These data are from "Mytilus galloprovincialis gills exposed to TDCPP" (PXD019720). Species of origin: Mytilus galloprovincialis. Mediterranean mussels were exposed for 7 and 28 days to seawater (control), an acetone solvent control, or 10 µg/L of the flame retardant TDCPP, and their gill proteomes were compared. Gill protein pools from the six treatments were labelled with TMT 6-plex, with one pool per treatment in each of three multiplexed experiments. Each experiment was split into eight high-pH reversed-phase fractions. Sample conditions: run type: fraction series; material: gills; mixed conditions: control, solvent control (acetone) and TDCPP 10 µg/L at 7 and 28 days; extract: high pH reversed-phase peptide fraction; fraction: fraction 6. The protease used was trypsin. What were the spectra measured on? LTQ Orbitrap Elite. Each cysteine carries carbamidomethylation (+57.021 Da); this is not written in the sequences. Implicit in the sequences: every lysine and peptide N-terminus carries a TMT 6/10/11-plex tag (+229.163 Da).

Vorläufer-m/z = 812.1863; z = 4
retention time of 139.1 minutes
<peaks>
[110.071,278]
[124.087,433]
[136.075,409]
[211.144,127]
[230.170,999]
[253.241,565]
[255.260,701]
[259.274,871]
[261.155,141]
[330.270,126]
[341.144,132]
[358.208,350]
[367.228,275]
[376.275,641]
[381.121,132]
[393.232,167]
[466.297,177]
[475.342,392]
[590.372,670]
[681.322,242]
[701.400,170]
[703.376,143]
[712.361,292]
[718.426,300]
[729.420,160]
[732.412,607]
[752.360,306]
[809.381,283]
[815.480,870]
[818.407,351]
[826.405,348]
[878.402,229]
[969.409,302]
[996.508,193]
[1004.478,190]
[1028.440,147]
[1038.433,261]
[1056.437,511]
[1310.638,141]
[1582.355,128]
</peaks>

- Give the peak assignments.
  376.275 y1 +K, 475.342 y2 +V, 590.372 y3 +D, 718.426 y4 +Q, 815.480 y5 +P, 367.228 b1 +H, 466.297 b2 +V, 712.361 b4 +MD, 826.405 b5 +N, 996.508 b7 +IG, 1310.638 b9 +QW, 701.400 y4-NH3, 809.381 b5-NH3, 341.144 internal PQD, 729.420 internal GQWK, 110.071 Imm-H, 136.075 Imm-Y, 230.170 cleaved tag

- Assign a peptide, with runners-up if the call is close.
  HVMDNIGQWKPLYDSSTPQDVK
Confidence: 0.99

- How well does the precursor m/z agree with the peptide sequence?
  Theoretical m/z = 812.1863, thus error = +0.1 ppm.

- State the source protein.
  Dynein axonemal heavy chain 7 (MGAL_10B059751, A0A8B6GAC6), residues 2642 to 2663.

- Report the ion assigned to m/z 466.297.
  m/z 466.297 is identified as b2, representing the first 2 residues (HV), charge 1+.